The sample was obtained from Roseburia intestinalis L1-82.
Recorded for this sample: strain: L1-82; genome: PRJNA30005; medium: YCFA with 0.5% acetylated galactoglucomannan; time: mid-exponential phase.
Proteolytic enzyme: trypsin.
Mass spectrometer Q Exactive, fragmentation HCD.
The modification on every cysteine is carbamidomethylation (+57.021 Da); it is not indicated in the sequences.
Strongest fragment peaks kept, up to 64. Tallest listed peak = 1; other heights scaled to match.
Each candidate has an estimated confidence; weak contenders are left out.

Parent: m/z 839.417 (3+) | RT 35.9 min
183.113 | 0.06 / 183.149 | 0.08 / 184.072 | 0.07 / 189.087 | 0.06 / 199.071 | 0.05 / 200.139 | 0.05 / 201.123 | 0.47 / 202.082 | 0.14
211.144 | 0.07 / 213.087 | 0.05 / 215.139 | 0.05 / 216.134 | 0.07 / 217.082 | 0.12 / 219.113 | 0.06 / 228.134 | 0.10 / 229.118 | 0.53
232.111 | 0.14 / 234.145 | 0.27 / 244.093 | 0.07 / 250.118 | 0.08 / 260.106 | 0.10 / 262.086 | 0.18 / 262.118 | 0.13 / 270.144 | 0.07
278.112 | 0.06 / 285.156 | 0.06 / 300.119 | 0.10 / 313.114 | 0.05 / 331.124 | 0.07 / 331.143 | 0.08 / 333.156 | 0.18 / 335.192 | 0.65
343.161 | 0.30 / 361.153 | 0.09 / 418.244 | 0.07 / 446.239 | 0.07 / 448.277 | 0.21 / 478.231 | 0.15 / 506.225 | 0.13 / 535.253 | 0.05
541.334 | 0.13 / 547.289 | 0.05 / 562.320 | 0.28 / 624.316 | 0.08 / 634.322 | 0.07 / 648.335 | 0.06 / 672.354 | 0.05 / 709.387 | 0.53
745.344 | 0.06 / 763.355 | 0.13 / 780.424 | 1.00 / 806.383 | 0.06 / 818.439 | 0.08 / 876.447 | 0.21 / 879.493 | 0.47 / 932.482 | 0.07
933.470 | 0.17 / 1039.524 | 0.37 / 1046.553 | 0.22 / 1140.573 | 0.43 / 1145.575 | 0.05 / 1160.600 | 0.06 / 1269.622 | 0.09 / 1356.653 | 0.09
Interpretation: VENYKELGLNSETCVAFNITSK 99%
PTMs: only the fixed ones | Molecular formula: C109H174N28O38S | Calculated monoisotopic mass: 2515.2265 Da | Matched intensity: 89% | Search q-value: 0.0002 | Organism: Roseburia intestinalis | Precursor neutral mass: 2515.229 Da | Residues the ladder does not order: V1-E2, E6-L7, S21-K22
Marked peaks: 184.072 int. NS-H2O, 189.087 int. TS, 199.071 int. SE-H2O, 200.139 int. LN-CO, 201.123 a2, 202.082 int. NS, 215.139 int. IT, 216.134 y2-H2O, 217.082 int. SE, 219.113 int. AF, 228.134 int. LN, 229.118 b2, 232.111 int. CV-CO, 234.145 y2, 244.093 int. EN, 250.118 int. NY-CO, 260.106 int. CV, 262.086 int. TC, 262.118 int. FN, 278.112 int. NY, 285.156 int. GLN, 313.114 int. NSE-H2O, 331.124 int. NSE, 331.143 int. CVA, 333.156 int. AFN, 335.192 y3, 343.161 b3, 361.153 int. TCV, 446.239 int. AFNI, 448.277 y4, 478.231 a4, 506.225 b4, 535.253 int. ENYK, 562.320 y5, 624.316 b11²⁺, 634.322 b5, 709.387 y6, 745.344 b6-H2O, 780.424 y7, 876.447 b7, 879.493 y8, 933.470 b8, 1039.524 y9, 1046.553 b9, 1140.573 y10, 1160.600 b10, 1269.622 y11, 1356.653 y12